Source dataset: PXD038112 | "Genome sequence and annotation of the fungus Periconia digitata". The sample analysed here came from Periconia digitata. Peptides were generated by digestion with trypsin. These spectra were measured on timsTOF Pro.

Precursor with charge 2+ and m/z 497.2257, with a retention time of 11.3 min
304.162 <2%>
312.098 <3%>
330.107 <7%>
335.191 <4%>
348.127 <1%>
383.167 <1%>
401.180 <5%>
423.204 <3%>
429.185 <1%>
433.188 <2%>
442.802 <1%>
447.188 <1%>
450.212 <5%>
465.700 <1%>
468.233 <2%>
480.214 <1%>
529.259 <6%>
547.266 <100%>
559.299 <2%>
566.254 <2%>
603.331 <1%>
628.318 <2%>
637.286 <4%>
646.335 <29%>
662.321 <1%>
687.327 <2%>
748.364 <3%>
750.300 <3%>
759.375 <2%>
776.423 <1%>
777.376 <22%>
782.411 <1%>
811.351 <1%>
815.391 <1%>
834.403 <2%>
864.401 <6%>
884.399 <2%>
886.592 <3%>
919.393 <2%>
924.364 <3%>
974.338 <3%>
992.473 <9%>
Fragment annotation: y3 = 335.191 | y4 = 450.212 | y5 = 547.266 | y6 = 646.335 | y7 = 777.376 | y8 = 864.401 | b3 = 348.127 | b4 = 447.188 | y4-NH3 = 433.188 | y5-H2O = 529.259 | y6-H2O = 628.318 | y7-H2O = 759.375 | b3-H2O = 330.107 | b4-H2O = 429.185
Proposed sequence: ESMVPDSTK
How sure: confident
Molecular formula: C40H68N10O17S
Precursor mass error: -11.7 ppm
Protein: Uncharacterized protein (PDIGIT_LOCUS11894, A0A9W4UML8)
Organism: Periconia digitata
Measured neutral mass: 992.437 Da
Residues whose order the peaks leave open: S7-K9